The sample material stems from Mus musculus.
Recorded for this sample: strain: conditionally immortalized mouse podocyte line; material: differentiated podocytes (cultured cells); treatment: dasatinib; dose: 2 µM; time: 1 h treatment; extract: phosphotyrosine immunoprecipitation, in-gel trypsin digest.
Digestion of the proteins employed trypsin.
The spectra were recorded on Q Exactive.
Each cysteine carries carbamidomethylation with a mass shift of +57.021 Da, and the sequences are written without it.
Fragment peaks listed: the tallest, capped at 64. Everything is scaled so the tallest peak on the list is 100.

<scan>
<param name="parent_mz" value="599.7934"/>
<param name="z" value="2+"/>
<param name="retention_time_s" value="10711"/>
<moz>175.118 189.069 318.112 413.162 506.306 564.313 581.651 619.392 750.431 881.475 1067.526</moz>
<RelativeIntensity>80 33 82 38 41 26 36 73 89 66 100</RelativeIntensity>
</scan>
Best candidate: MGEMMLALFR
Confidence: confident, 99%
Modifications: none
Formula: C52H87N13O13S3
Precursor mass error: +1.2 ppm
Explained intensity: 85%
Protein: Atrial natriuretic peptide receptor 3 (Npr3, P70180)
Ion assignments: [(1067.526, "y9"), (750.431, "y6"), (318.112, "b3"), (175.118, "y1"), (619.392, "y5"), (881.475, "y7"), (506.306, "y4"), (189.069, "b2")]